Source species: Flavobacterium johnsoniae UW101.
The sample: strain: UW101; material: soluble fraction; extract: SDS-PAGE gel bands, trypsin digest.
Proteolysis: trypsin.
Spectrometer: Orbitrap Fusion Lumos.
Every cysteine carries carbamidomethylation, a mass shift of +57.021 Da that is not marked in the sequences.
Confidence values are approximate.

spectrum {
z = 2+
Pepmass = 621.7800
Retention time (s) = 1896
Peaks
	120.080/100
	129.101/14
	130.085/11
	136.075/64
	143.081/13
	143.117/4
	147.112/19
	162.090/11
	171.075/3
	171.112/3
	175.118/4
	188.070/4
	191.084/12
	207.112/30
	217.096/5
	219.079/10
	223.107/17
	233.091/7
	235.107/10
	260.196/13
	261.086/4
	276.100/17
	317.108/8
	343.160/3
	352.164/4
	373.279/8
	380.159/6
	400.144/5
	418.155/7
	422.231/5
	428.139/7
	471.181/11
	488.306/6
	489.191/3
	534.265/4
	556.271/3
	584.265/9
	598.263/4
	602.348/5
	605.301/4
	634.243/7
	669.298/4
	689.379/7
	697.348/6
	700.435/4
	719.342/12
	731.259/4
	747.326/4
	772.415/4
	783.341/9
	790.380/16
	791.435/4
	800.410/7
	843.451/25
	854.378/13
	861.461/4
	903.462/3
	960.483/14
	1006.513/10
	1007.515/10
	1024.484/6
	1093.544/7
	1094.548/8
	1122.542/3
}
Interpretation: SMGLANAFM(+15.99)ER (high)
PTMs: oxidation on M9 | Formula: C51H83N15O17S2 | Protein's organism: Flavobacterium johnsoniae | Neutral mass: 1241.545 Da | Order taken from the database: S1-M2, F8-E10
Peaks accounted for: y1 at 175.12, y4 at 598.26, y5 at 669.30, y6 at 783.34, y7 at 854.38, y9 at 1024.48, b2 at 219.08, b3 at 276.10, y4-CH4SO at 534.27, y5-CH4SO at 605.30, y6-CH4SO at 719.34, y7-CH4SO at 790.38, y8-CH4SO at 903.46, y9-CH4SO at 960.48, a2 at 191.08, immonium F at 120.08